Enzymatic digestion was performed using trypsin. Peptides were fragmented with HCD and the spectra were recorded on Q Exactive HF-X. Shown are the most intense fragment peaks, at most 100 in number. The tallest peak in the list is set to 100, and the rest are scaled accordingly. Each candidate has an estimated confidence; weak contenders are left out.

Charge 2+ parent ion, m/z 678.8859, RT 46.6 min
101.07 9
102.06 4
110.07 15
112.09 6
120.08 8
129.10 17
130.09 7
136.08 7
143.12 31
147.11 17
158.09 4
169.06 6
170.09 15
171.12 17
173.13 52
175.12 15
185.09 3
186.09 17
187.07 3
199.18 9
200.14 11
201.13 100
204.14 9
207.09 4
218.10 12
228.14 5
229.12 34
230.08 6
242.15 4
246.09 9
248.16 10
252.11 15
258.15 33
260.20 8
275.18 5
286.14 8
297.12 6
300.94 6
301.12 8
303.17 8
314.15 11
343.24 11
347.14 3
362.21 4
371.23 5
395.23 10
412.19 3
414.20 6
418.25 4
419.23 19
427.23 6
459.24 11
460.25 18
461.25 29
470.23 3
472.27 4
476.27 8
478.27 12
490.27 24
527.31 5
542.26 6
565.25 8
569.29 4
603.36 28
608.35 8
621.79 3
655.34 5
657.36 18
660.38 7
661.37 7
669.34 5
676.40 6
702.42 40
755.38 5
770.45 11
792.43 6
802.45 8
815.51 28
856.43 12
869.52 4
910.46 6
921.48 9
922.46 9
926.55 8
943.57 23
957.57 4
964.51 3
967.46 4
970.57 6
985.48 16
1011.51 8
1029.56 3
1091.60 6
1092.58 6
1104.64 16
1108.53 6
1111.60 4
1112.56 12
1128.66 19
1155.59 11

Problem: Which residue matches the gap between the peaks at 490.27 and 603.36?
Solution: Delta = 113.09; match: leucine or isoleucine (L/I) (residue mass 113.08).

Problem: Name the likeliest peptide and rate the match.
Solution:
1. DIGQQIVLAGSAGK 99%

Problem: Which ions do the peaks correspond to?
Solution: 101.07 imm Q, 129.10 y(1)-H2O, 130.09 y(1)-NH3, 147.11 y(1), 201.13 a(2), 204.14 y(2), 229.12 b(2), 242.15 int(LAG), 258.15 a(3), 275.18 y(3), 286.14 b(3), 314.15 int(GQQ), 362.21 y(4), 414.20 b(4), 419.23 y(5), 427.23 int(IGQQ), 490.27 y(6), 527.31 y(11)-H2O^2+, 542.26 b(5), 603.36 y(7), 655.34 b(6), 702.42 y(8), 815.51 y(9), 926.55 y(10)-NH3, 943.57 y(10), 1128.66 y(12)
Further peaks fit a co-eluting peptide: NMTTSDFAEITK (2+, m/z 679.33): 246.09 b(2), 248.16 y(2), 347.14 b(3), 910.46 y(8), 1011.51 y(9), 1112.56 y(10)